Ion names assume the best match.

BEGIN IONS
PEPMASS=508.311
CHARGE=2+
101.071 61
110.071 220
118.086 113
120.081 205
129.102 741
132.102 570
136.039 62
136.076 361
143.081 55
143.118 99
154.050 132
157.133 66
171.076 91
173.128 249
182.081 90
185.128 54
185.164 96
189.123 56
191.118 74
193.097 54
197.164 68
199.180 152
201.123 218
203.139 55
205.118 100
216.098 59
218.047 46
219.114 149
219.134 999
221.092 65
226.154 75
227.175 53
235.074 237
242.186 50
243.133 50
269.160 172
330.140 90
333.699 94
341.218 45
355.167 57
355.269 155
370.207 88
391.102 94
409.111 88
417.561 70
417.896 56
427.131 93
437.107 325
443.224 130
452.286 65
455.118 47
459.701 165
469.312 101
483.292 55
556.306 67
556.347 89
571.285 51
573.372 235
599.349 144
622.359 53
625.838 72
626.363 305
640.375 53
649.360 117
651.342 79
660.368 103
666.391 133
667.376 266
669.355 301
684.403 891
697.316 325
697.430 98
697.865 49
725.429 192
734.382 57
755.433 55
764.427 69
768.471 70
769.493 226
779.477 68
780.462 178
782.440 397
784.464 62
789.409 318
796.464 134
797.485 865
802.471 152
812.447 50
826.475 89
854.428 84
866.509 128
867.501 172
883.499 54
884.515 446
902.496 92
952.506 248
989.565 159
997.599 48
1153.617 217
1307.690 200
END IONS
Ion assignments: 132.102 (y1 +L); 219.134 (y2 +S); 242.186 (b2 +KL); 355.269 (b3 +I); 469.312 (b4 +N); 556.347 (b5 +S); 684.403 (b6 +Q); 797.485 (b7 +I); 884.515 (b8 +S); 201.123 (y2-H2O); 452.286 (b4-NH3); 226.154 (b4-H2O++); 666.391 (b6-H2O); 667.376 (b6-NH3); 333.699 (b6-H2O++); 779.477 (b7-H2O); 780.462 (b7-NH3); 866.509 (b8-H2O); 867.501 (b8-NH3); 769.493 (a7); 330.140 (NSQ internal); 341.218 (LIN internal); 443.224 (INSQ internal); 101.071 (Q immonium)
First choice: KLINSQISL
Probability: 99%
Formula: C45H82N12O14
Theoretical neutral mass: 1014.6073 Da
Cleavages seen: 7 of 8
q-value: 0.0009
From protein: Phosphatidylinositol 4,5-bisphosphate 3-kinase catalytic subunit delta isoform (PIK3CD, O00329)
Measured neutral mass: 1014.607 Da
Order not shown by the fragments: K1-L2

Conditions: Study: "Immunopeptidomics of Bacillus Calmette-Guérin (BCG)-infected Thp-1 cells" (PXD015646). Experimental condition: organism: Homo sapiens infected with Mycobacterium bovis BCG; strain: THP-1; material: macrophage-like cells (PMA-differentiated); treatment: infection with BCG-GFP; extract: HLA class I-bound peptides (W6/32 immunoprecipitation); fraction: pooled odd HPLC fractions. The peptides went into the measurement without being digested by a protease. Instrument used: Orbitrap Fusion Lumos.